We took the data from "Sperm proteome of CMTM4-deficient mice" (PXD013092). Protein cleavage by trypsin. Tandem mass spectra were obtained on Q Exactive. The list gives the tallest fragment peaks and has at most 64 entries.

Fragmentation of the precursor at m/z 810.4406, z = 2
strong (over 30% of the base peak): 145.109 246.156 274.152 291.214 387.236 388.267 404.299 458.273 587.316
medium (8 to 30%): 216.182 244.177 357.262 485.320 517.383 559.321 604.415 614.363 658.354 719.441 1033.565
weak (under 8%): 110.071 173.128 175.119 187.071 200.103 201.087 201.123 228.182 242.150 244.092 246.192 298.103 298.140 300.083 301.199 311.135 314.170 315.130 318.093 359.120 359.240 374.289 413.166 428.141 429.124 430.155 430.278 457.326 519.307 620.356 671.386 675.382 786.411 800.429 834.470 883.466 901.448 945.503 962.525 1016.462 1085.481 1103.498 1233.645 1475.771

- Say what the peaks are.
  291.214  y1
404.299  y2
517.383  y3
604.415  y4
719.441  y5
834.470  y6
962.525  y7
1033.565  y8
1233.645  y10
274.152  b1
387.236  b2
458.273  b3
587.316  b4
658.354  b5
786.411  b6
1016.462  b8
1103.498  b9
945.503  y7-NH3
1085.481  b9-H2O
246.156  a1
359.240  a2
430.278  a3
559.321  a4
173.128  internal SI-CO
200.103  internal AQ
201.087  internal AE
201.123  internal SI
244.092  internal QD
300.083  internal DDS-H2O
314.170  internal LAE
315.130  internal AQD
318.093  internal DDS
359.120  internal QDD
430.155  internal AQDD
145.109  whole tag

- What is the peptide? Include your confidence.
  [iTRAQ4plex]-ELAEAQDDSILK[iTRAQ4plex] (confidence 99%)

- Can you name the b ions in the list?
  b1, b2, b3, b4, b5, b6, b8 and b9.

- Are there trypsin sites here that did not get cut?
  The peptide contains none.